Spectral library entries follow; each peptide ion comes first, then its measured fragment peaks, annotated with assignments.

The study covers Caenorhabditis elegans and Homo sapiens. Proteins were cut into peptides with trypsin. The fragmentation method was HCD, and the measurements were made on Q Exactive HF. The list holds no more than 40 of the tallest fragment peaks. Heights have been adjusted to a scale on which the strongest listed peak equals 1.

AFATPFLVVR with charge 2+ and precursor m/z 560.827
```
• 81.16   0.05
• 84.04   0.08
• 84.08   0.06
• 86.10   0.74 <immonium L/I>
• 88.04   0.05
• 110.07   0.09
• 110.62   0.05
• 120.07   0.08
• 120.08   0.88 <immonium F>
• 125.86   0.06
• 129.10   0.12
• 130.09   0.05
• 136.08   0.06
• 141.10   0.06
• 145.10   0.06 <internal AT-CO>
• 147.11   0.09
• 167.57   0.05
• 173.09   0.13 <internal AT>
• 173.11   0.13
• 175.12   0.21 <y_1>
• 191.12   1.00 <a_2>
• 201.12   0.24
• 219.11   0.67 <b_2>
• 221.40   0.08
• 229.12   0.07
• 237.07   0.15
• 245.13   0.11 <internal PF>
• 290.15   0.17 <b_3>
• 303.66   0.19
• 358.21   0.10 <internal PFL>
• 373.26   0.07 <y_3>
• 391.20   0.05 <b_4>
• 457.82   0.05
• 486.34   0.09 <y_4>
• 633.41   0.12 <y_5>
• 701.51   0.05
• 730.46   0.78 <y_6>
• 831.51   0.13 <y_7>
• 884.54   0.07 <y_8-H2O>
• 902.55   0.25 <y_8>
```
Probability: 0.99

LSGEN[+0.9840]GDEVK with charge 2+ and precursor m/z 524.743
```
• 84.04   0.04 <immonium E-H2O>
• 84.08   0.12 <immonium K-NH3>
• 86.10   1.00 <immonium L/I>
• 101.07   0.03
• 102.05   0.04 <immonium E>
• 110.07   0.16
• 120.08   0.03
• 125.11   0.03
• 129.10   0.13 <y_1-H2O>
• 130.09   0.08 <y_1-NH3>
• 143.12   0.03
• 145.06   0.04 <internal SG>
• 147.11   0.12 <y_1>
• 155.12   0.03
• 159.08   0.02 <internal GE-CO>
• 173.13   0.26 <a_2>
• 175.12   0.05
• 183.11   0.04 <b_2-H2O>
• 187.07   0.04 <internal GE>
• 201.12   0.14 <b_2>
• 222.32   0.02
• 225.10   0.03
• 240.13   0.04 <b_3-H2O>
• 245.08   0.02 <internal EN[+0.9840]>
• 246.18   0.06 <y_2>
• 284.17   0.06
• 303.64   0.05
• 351.18   0.04
• 357.21   0.04 <y_3-H2O>
• 361.16   0.03
• 375.23   0.03 <y_3>
• 379.17   0.06
• 397.18   0.05
• 417.13   0.03 <internal EN[+0.9840]GD>
• 507.27   0.05
• 511.18   0.02
• 547.27   0.07 <y_5>
• 662.30   0.10 <y_6>
• 848.36   0.13 <y_8>
• 935.40   0.10 <y_9>
```
Probability: 0.99

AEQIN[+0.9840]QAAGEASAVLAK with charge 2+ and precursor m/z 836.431
```
• 129.10   0.26 <y_1-H2O>
• 130.09   0.18 <y_1-NH3>
• 136.08   0.17
• 147.11   0.33 <y_1>
• 155.08   0.17
• 173.09   0.20 <a_2>
• 175.12   0.15
• 191.08   0.20
• 197.13   0.13
• 201.09   0.56 <b_2>
• 214.15   0.15 <internal QI-CO>
• 218.15   0.28 <y_2>
• 219.08   0.42
• 242.15   0.15 <internal QI>
• 243.13   0.14
• 244.09   0.13 <internal N[+0.9840]Q>
• 258.11   0.29 <internal EQ>
• 280.11   0.15
• 303.63   0.15
• 312.15   0.15
• 315.13   0.13 <internal N[+0.9840]QA>
• 329.14   1.00 <b_3>
• 331.23   0.37 <y_3>
• 357.18   0.24 <internal QIN[+0.9840]>
• 365.19   0.14
• 430.30   0.19 <y_4>
• 588.37   0.15 <y_6>
• 659.40   0.13 <y_7>
• 681.29   0.15
• 845.47   0.55 <y_9>
• 853.94   0.13
• 911.43   0.45
• 916.50   0.48 <y_10>
• 987.55   0.32 <y_11>
• 1051.48   0.13
• 1089.58   0.17
• 1115.61   0.15 <y_12>
• 1122.52   0.17
• 1230.63   0.39 <y_13>
• 1343.71   0.14 <y_14>
```
Probability: 0.95

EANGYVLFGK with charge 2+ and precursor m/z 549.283
```
• 84.04   0.23 <immonium E-H2O>
• 84.08   0.34 <immonium K-NH3>
• 86.10   1.00 <immonium L/I>
• 87.05   0.14 <immonium N>
• 102.05   0.17 <a_1>
• 110.07   0.22
• 120.08   0.37 <immonium F>
• 129.10   0.46 <y_1-H2O>
• 130.09   0.22 <y_1-NH3>
• 136.08   0.50 <immonium Y>
• 143.12   0.33
• 147.11   0.35 <y_1>
• 155.08   0.26
• 169.13   0.36
• 173.09   0.26 <a_2>
• 175.12   0.19
• 183.08   0.16 <b_2-H2O>
• 183.15   0.14
• 187.11   0.18 <y_2-NH3>
• 187.14   0.12
• 197.13   0.17
• 201.12   0.14
• 204.13   0.48 <y_2>
• 205.06   0.17
• 211.14   0.17
• 212.10   0.12
• 240.13   0.15
• 290.11   0.10
• 297.12   0.14 <b_3-H2O>
• 303.62   0.26
• 303.67   0.34
• 304.13   0.20
• 351.20   0.37 <y_3>
• 354.14   0.21 <b_4-H2O>
• 421.15   0.14
• 464.29   0.30 <y_4>
• 472.18   0.24
• 563.35   0.16 <y_5>
• 787.39   0.30
• 793.42   0.17
```
Probability: 0.99